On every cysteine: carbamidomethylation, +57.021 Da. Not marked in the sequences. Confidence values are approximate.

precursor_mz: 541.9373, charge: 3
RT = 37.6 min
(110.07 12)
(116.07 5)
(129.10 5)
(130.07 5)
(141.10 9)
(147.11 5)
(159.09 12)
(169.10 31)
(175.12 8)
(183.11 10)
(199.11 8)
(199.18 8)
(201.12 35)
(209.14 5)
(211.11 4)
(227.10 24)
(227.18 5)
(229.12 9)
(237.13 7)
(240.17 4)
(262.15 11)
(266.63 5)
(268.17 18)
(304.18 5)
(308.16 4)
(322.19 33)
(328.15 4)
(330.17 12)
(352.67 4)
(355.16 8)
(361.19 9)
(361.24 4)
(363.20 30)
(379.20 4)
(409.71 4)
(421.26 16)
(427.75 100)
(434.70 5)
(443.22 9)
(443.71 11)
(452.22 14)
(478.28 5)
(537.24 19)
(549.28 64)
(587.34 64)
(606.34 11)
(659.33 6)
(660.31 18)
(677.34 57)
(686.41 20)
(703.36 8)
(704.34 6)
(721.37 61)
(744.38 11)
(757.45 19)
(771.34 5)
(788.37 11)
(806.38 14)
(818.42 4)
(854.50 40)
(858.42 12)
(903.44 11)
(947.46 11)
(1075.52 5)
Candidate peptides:
* AIHVGQDPEQWTSR (0.99)
PTMs: none
Monoisotopic mass: 1622.7801 Da
Share of listed intensity explained: 54%
Cleavages seen: 11 of 13
From protein: Cystathionine gamma-lyase (CTH, P32929)
Protein positions: 22-35
Organism: Homo sapiens
Observed mass: 1622.790 Da
Stretches of unproven order: A1-H3
Interpreted peaks:
m/z 110.07: H immonium
m/z 159.09: W immonium
m/z 175.12: y1
m/z 199.11: int PE-CO
m/z 209.14: int HV-CO
m/z 227.10: int PE
m/z 237.13: int HV
m/z 262.15: y2
m/z 266.63: y4-NH3^2
m/z 304.18: b3-H2O
m/z 322.19: b3
m/z 330.17: y5-H2O^2
m/z 352.67: b7-NH3^2
m/z 355.16: int PEQ
m/z 361.19: b7^2
m/z 363.20: y3
m/z 409.71: b8^2
m/z 421.26: b4
m/z 443.22: y7-H2O^2
m/z 443.71: y7-NH3^2
m/z 452.22: y7^2
m/z 478.28: b5
m/z 549.28: y4
m/z 606.34: b6
m/z 659.33: y5-H2O
m/z 660.31: y5-NH3
m/z 677.34: y5
m/z 703.36: b7-H2O
m/z 704.34: b7-NH3
m/z 721.37: b7
m/z 788.37: y6-H2O
m/z 806.38: y6
m/z 818.42: b8
m/z 903.44: y7
m/z 947.46: b9
m/z 1075.52: b10

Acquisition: The sample derives from Homo sapiens. Fragmentation: HCD.